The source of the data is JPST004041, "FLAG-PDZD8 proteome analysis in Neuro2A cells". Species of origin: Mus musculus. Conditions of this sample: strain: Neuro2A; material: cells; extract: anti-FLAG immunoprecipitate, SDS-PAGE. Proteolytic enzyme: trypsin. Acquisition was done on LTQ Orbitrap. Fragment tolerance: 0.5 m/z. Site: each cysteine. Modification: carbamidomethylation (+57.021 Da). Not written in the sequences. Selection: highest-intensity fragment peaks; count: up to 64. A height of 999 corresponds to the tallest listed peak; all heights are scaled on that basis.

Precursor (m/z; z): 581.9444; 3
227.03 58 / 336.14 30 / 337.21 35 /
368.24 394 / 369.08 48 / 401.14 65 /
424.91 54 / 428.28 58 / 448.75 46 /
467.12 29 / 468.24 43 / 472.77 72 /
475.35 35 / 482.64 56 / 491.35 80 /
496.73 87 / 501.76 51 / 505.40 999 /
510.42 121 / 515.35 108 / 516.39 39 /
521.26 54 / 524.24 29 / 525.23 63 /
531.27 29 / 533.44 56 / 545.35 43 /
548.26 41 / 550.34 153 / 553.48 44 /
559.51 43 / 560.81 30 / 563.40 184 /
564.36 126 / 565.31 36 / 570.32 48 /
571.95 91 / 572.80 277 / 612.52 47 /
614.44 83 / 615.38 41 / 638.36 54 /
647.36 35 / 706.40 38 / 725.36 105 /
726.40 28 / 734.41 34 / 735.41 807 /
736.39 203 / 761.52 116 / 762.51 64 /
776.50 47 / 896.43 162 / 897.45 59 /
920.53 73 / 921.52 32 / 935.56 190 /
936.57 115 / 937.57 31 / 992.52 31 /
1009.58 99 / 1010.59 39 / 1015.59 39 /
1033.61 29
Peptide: YTQQGFGNLPICM[+15.9949]AK (0.90)
Modified residues: oxidation on M13
Calculated monoisotopic mass: 1742.8120 Da
Cleavages seen: 6 of 14
Order not shown by the fragments: Y1-Q4, G5-F6, G7-N8, C12-K15
Labelled peaks: 368.24 (y6^2+), 424.91 (y7^2+), 448.75 (b8^2+), 496.73 (b9-18^2+ or b9-17^2+), 505.40 (b9^2+), 510.42 (y9^2+), 521.26 (b4), 525.23 (y4), 550.34 (a5), 612.52 (y11^2+), 638.36 (y5), 725.36 (b6), 726.40 (b6 isotope), 735.41 (y6), 736.39 (y6 isotope), 896.43 (b8), 897.45 (b8 isotope), 992.52 (b9-17), 1009.58 (b9), 1010.59 (b9 isotope)